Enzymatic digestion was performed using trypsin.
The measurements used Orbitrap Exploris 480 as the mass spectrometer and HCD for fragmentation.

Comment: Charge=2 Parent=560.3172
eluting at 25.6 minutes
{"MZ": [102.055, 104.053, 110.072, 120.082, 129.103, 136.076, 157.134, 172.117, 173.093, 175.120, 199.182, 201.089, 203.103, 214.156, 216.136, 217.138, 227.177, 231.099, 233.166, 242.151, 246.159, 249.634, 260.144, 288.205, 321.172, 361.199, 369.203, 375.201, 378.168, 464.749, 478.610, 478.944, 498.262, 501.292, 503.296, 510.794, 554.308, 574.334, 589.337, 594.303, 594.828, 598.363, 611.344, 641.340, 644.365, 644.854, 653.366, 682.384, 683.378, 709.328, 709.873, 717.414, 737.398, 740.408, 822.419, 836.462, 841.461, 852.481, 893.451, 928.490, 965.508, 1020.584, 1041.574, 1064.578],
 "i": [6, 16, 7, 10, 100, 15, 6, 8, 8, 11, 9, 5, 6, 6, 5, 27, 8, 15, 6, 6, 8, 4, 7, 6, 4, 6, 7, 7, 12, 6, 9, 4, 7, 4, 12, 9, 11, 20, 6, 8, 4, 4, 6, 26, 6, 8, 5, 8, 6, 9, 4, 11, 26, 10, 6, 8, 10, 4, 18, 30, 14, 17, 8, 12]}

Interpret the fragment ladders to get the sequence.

The precursor is at m/z 560.3172, its charge is 2+, and its neutral mass is 1118.620 Da.

y ions: C-terminus first, starting mass water plus a proton (19.018):
y1 175.120: +156.102 = R
y2 246.159: +71.039 = A
y? 594.303: +348.144 = residues left unassigned
y? 709.328: +115.025 = D
y? 822.419: +113.091 = L/I
y? 893.451: +71.032 = A
What remains between the final y ion and the whole peptide (MH+)? 226.18 = a mass that would fit L/I + L/I

From these steps alone: [gap 226.18]ALD[gap 348.144]AR. Mass does not tell L from I, so L stands for either.

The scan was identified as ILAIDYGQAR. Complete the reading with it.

Gap 226.18 -> IL (226.168)
Gap 348.144 -> YGQ (348.143)
Whole peptide: calculated 1118.608 Da, measured 1118.620.

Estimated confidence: 99%
Explained peaks: 928.490 is b9-17, 893.451 is y8, 136.076 is immonium Y, 175.120 is y1, 199.182 is a2, 709.328 is y6, 246.159 is y2, 227.177 is b2, 594.303 is y5, 822.419 is y7
Likely co-fragmented peptide: MIKQIVEVYAKEAR, charge 3, m/z 559.99; its peaks: 375.201 is y3, 501.292 is b4, 503.296 is y4, 574.334 is y5, 737.398 is y6, 836.462 is y7, 965.508 is y8, 1064.578 is y9